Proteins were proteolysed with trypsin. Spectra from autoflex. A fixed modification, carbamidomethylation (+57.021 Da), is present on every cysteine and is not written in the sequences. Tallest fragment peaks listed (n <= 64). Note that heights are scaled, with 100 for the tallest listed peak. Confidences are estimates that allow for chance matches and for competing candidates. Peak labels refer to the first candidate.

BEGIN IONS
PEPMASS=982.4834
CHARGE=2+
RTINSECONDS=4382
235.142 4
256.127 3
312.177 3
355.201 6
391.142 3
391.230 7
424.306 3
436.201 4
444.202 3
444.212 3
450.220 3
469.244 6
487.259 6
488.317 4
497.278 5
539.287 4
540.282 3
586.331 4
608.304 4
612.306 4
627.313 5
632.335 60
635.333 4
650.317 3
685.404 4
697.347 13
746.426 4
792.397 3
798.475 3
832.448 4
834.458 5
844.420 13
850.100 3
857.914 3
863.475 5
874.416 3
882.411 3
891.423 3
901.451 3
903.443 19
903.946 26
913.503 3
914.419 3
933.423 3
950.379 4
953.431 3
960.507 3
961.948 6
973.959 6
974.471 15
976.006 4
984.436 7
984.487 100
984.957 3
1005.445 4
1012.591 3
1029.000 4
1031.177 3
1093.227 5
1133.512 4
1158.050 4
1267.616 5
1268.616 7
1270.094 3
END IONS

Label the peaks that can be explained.
391.23 [y3]; 632.34 [y6]; 832.45 [y8]; 960.51 [y9]; 1267.62 [y11]; 903.44 [y16(2+)]; 256.13 [b3]; 355.20 [b4]; 469.24 [b5]; 697.35 [b7]; 844.42 [b8]; 973.96 [prec-NH3(2+)]; 903.95 [y16(2+) isotope]; 1268.62 [y11 isotope]

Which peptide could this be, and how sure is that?
ASPVNDIFCQSLPGSPFK
Assignment confidence: secure
Close rivals: none close

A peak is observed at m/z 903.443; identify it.
For m/z 903.443, the assignment is y16(2+): the last 16 residues (PVNDIFCQSLPGSPFK), charge 2+.

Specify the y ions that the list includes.
y3, y6, y8, y9, y11 and y16.

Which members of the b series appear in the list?
b3, b4, b5, b7 and b8.